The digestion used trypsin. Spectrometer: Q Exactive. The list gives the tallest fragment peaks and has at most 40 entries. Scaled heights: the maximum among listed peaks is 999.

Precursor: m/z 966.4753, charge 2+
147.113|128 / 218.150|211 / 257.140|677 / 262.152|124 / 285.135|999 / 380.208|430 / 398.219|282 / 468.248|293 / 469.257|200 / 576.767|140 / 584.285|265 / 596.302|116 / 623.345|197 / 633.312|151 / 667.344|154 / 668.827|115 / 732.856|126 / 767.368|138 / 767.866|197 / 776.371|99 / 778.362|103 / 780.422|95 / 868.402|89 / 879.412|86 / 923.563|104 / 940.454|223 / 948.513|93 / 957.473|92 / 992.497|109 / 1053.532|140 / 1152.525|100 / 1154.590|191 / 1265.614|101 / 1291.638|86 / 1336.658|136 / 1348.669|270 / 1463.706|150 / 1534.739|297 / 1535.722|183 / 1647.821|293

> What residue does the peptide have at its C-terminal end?
Lysine (K)

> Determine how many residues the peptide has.
It contains 17 residues.

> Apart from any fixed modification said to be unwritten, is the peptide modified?
Yes, the peptide has carbamidomethylation on C10.

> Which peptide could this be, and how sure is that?
HFIADGHTLC(cam)LAQSYAK (confidence 99%)

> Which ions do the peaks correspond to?
147.113: y1 +K, 218.150: y2 +A, 468.248: y4 +SY, 596.302: y5 +Q, 667.344: y6 +A, 780.422: y7 +L, 940.454: y8 +C(cam), 1053.532: y9 +L, 1154.590: y10 +T, 1291.638: y11 +H, 1348.669: y12 +G, 1463.706: y13 +D, 1534.739: y14 +A, 767.866: y14++, 1647.821: y15 +I, 285.135: b2 +HF, 398.219: b3 +I, 469.257: b4 +A, 584.285: b5 +D, 778.362: b7 +GH, 879.412: b8 +T, 992.497: b9 +L, 1152.525: b10 +C(cam), 576.767: b10++, 1265.614: b11 +L, 633.312: b11++, 1336.658: b12 +A, 668.827: b12++, 732.856: b13++ +Q, 776.371: b14++ +S, 380.208: b3-H2O, 767.368: b14-H2O++, 257.140: a2, 957.473: precursor-H2O++

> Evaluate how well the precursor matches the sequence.
The mass error is 0.0 ppm, as the calculated m/z is 966.4753.

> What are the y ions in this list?
y1, y2, y4, y5, y6, y7, y8, y9, y10, y11, y12, y13, y14 and y15.

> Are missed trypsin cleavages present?
It has none.